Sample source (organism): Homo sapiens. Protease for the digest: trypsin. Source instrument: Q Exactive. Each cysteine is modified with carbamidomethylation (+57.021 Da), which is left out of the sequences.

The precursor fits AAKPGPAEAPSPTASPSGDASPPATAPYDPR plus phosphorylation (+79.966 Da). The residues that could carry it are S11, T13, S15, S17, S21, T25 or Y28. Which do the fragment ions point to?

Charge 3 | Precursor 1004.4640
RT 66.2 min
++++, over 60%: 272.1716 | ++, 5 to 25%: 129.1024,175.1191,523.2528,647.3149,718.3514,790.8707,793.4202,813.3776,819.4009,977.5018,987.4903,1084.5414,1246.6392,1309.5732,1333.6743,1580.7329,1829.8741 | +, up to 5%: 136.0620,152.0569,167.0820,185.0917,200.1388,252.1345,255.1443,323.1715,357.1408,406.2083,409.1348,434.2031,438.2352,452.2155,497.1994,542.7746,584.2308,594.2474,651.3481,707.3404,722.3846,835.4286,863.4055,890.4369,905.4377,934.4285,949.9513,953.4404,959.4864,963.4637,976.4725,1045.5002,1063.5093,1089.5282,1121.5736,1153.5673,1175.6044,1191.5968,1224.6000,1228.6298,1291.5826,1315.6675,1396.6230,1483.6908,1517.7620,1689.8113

ion(s): b17 at 1517.7620 and b19 at 1689.8113 | fits: S21 | does not fit: S17. Looking at y7 at 819.4009, y9 at 987.4903 and y10 at 1084.5414, the match is with S21, not with T25. The evidence from b15 at 1333.6743, b17 at 1517.7620 and b19 at 1689.8113 fits S21 and not S15. The location is S21: AAKPGPAEAPSPTASPSGDAS[+79.9663]PPATAPYDPR.

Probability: 98%
Annotation:
167.0820: int PS-H2O
175.1191: y1
185.0917: int PS
200.1388: int AK
252.1345: int PGP
255.1443: y2-NH3
272.1716: y2
323.1715: int PGPA
357.1408: int PSGD
438.2352: int PPATA
452.2155: int PGPAE
523.2528: int PGPAEA
542.7746: y10²⁺
647.3149: y5
718.3514: y6
722.3846: b8
790.8707: y16-H3PO4²⁺
793.4202: b9
819.4009: y7
890.4369: y8
959.4864: b11-H2O
977.5018: b11
987.4903: y9
1084.5414: y10
1153.5673: y11-H3PO4
1175.6044: b13
1224.6000: y12-H3PO4
1228.6298: b14-H2O
1246.6392: b14
1315.6675: b15-H2O
1333.6743: b15
1483.6908: y15-H3PO4
1517.7620: b17
1580.7329: y16-H3PO4
1689.8113: b19
1829.8741: b21-H3PO4